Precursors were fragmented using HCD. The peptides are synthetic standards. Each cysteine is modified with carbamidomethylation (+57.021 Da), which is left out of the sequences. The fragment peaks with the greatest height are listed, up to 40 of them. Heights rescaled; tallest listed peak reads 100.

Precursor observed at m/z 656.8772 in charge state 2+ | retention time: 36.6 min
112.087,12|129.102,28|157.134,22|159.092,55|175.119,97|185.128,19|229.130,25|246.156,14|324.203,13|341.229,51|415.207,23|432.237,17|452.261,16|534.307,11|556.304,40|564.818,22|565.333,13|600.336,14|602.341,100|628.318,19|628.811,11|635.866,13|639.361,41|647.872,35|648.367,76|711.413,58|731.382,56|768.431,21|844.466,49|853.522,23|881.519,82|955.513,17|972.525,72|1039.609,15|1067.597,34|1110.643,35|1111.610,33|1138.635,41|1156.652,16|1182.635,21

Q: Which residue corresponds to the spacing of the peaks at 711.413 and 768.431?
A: Gap: 57.018 | Match: glycine (G) | Residue mass: 57.021

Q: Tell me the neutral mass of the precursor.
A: 1311.740 Da, obtained as 2 × (m/z − 1.00728).

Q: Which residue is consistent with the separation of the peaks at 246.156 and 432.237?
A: A difference of 186.081 is observed; it matches tryptophan (W), residue mass 186.079.

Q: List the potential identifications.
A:
- LARQLEGLWAR (99%)

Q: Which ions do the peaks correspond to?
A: 112.087 (immonium R-NH3), 157.134 (a(2)), 159.092 (immonium W), 175.119 (y(1)), 185.128 (b(2)), 229.130 (y(2)-NH3), 246.156 (y(2)), 324.203 (b(3)-NH3), 341.229 (b(3)), 415.207 (y(3)-NH3), 432.237 (y(3)), 452.261 (b(4)-NH3), 534.307 (b(9)++), 556.304 (y(9)-NH3++), 564.818 (y(9)++), 600.336 (y(10)++), 602.341 (y(5)), 647.872 (parent-H2O++), 648.367 (parent-NH3++), 711.413 (b(6)), 731.382 (y(6)), 768.431 (b(7)), 844.466 (y(7)), 853.522 (a(8)), 881.519 (b(8)), 972.525 (y(8)), 1039.609 (a(9)), 1067.597 (b(9)), 1110.643 (a(10)), 1138.635 (b(10)), 1182.635 (y(10)-NH3)

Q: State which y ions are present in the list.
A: y1, y2, y3, y5, y6, y7, y8, y9 and y10.